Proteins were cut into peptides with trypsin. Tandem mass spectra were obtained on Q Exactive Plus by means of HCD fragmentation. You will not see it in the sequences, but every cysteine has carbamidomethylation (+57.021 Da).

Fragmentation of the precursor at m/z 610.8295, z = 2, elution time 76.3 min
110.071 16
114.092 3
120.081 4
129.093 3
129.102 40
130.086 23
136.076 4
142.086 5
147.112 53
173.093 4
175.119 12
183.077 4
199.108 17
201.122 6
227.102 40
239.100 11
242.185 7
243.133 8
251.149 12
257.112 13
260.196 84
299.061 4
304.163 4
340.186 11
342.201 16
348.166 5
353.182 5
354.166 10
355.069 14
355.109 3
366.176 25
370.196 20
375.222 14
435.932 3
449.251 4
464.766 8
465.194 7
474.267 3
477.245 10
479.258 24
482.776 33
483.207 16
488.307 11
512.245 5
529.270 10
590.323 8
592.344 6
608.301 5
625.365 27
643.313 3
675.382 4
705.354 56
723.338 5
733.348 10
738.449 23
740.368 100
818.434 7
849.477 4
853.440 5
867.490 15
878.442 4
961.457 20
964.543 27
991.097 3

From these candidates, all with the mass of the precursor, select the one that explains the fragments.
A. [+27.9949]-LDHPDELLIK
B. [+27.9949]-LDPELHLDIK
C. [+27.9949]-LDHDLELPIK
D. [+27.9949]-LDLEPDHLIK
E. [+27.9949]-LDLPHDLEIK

B, namely [+27.9949]-LDPELHLDIK. Compare the matched b and y ions: 7 for A, 15 for B, 7 for C, 9 for D and 8 for E.

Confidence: probable, 90%
Identified fragments: y1 (147.112); y2 (260.196); y3 (375.222); y4 (488.307); y5 (625.365); y6 (738.449); y7 (867.490); y8 (964.543); y8^2+ (482.776); b1 (142.086); b2 (257.112); b3 (354.166); b4 (483.207); b6 (733.348); b8 (961.457); y1-18 (129.102); y1-17 (130.086); y2-18 (242.185); y7-18 (849.477); y8-17^2+ (474.267); b2-18 (239.100); b4-18 (465.194); a1 (114.092); a6 (705.354); int(PE-28) (199.108); int(PE) (227.102); int(EL) (243.133); int(LH) (251.149); int(PEL) (340.186); int(LDI) (342.201); int(HLD) (366.176); int(PELH) (477.245); int(LHLD) (479.258); H immonium (110.071)